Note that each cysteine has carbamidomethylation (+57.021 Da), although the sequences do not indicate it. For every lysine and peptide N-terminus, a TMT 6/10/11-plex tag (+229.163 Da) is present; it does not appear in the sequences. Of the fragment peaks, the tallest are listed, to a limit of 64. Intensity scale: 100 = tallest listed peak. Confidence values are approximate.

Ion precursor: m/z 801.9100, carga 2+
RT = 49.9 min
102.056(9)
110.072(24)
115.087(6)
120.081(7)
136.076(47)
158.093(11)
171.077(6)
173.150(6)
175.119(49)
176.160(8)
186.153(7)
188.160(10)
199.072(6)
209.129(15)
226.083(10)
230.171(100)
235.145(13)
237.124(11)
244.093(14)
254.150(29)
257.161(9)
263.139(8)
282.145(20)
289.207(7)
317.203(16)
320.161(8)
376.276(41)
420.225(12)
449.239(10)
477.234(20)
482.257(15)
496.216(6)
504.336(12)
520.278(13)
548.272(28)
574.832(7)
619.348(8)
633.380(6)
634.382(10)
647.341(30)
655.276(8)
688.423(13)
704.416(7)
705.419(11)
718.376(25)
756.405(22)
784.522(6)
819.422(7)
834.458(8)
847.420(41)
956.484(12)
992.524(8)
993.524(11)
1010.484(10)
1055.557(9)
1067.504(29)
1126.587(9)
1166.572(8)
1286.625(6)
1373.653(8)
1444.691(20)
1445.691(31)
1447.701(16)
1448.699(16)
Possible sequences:
* SCAVAEYGVYVR, 0.90
Modifications: only the fixed ones; Formula: C68[13C]4H112N17[15N]O21S; Theoretical neutral mass: 1601.8075 Da; Error: -1.3 ppm; Explained intensity: 57%; Cleavages seen: 10 of 11; Organism: Mus musculus; Order taken from the database: Y10-V11
Fragment ions:
102.056(9) "immonium E"
110.072(24) "?"
115.087(6) "?"
120.081(7) "?"
136.076(47) "immonium Y"
158.093(11) "y1-NH3"
171.077(6) "?"
173.150(6) "?"
175.119(49) "y1"
176.160(8) "?"
186.153(7) "?"
188.160(10) "?"
199.072(6) "?"
209.129(15) "?"
226.083(10) "?"
230.171(100) "tag ion"
235.145(13) "int(VY-CO)"
237.124(11) "?"
244.093(14) "?"
254.150(29) "?"
257.161(9) "y2-NH3"
263.139(8) "int(VY)"
282.145(20) "?"
289.207(7) "a1"
317.203(16) "b1"
320.161(8) "int(YGV)"
376.276(41) "?"
420.225(12) "y3-NH3"
449.239(10) "a2"
477.234(20) "b2"
482.257(15) "?"
496.216(6) "?"
504.336(12) "?"
520.278(13) "a3"
548.272(28) "b3"
574.832(7) "?"
619.348(8) "a4"
633.380(6) "?"
634.382(10) "?"
647.341(30) "b4"
655.276(8) "?"
688.423(13) "?"
704.416(7) "?"
705.419(11) "?"
718.376(25) "b5"
756.405(22) "y6"
784.522(6) "?"
819.422(7) "a6"
834.458(8) "?"
847.420(41) "b6"
956.484(12) "y8"
992.524(8) "?"
993.524(11) "?"
1010.484(10) "b7"
1055.557(9) "y9"
1067.504(29) "b8"
1126.587(9) "y10"
1166.572(8) "b9"
1286.625(6) "y11"
1373.653(8) "?"
1444.691(20) "?"
1445.691(31) "?"
1447.701(16) "?"
1448.699(16) "?"

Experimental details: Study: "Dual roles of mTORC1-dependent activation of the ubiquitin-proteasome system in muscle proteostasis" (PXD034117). Sample from Mus musculus. Proteins were subjected to digestion with trypsin. The measurements were made on Q Exactive HF.